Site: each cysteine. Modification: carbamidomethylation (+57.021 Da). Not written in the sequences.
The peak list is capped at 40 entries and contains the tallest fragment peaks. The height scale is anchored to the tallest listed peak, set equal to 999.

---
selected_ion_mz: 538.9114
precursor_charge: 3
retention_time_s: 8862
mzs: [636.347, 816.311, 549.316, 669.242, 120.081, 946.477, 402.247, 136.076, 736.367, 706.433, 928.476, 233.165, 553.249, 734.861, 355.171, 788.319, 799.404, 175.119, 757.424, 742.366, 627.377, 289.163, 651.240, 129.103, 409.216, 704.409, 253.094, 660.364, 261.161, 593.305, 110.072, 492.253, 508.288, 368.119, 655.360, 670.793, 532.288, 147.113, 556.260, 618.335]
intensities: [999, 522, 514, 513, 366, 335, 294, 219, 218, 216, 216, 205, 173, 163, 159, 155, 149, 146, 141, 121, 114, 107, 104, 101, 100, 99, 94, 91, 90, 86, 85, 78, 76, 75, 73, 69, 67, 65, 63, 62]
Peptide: DSVDHDFYSFINR
Conf.: 0.99
Modified residues: none
Molecular formula: C72H99N19O24
Theoretical neutral mass: 1613.7110 Da
Observed mass: 1613.712 Da
Fragment assignments: 110.072 immonium H, 120.081 immonium F, 136.076 immonium Y, 175.119 y1, 233.165 int. FI-CO, 253.094 int. DH, 261.161 int. FI, 289.163 y2, 368.119 int. DHD, 402.247 y3, 532.288 y4-NH3, 549.316 y4, 618.335 y5-H2O, 636.347 y5, 651.240 b6-H2O, 669.242 b6, 788.319 a7, 799.404 y6, 816.311 b7, 928.476 y7-H2O, 946.477 y7

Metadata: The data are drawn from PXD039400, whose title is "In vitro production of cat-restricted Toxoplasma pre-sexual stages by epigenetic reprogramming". The study covers Homo sapiens and Toxoplasma gondii RH. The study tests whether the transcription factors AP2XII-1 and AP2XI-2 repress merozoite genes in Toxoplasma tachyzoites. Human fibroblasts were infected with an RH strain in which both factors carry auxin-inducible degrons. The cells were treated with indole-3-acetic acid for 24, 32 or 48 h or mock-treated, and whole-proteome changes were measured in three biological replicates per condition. Experimental condition: strain: RH AP2XII-1 mAID / AP2XI-2 mAID; material: infected human foreskin fibroblast cells; genotype: AP2XII-1 and AP2XI-2 conditional double knockdown (auxin-inducible degron); treatment: indole-3-acetic acid (AP2 depletion); time: 48 h; medium: DMEM with 10% fetal bovine serum. The peptides result from digestion with trypsin. Source instrument: Q Exactive HF.